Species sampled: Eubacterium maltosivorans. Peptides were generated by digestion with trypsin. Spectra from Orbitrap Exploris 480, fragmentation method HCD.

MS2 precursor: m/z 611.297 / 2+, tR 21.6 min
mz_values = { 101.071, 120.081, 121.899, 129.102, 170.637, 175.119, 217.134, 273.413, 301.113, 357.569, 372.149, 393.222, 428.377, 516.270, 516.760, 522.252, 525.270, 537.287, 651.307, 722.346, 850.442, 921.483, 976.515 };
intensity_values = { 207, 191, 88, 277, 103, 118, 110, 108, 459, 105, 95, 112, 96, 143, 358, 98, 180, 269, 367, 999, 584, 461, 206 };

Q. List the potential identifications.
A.
* GDQAKAEEAFR - 99%

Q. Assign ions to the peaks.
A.
175.119 y1
393.222 y3
651.307 y5
722.346 y6
850.442 y7
921.483 y8
525.270 y9^2
301.113 b3
372.149 b4
516.270 y9-H2O^2
516.760 y9-NH3^2
101.071 Q immonium
120.081 F immonium

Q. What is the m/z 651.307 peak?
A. The annotation at m/z 651.307 is y5, which stands for the last 5 residues (EEAFR), charge 1+.

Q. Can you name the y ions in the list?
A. y1, y3, y5, y6, y7, y8 and y9.

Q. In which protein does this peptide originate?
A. Small ribosomal subunit protein bS20 (rpsT, A0A4P9CCE3), residues 42 to 52.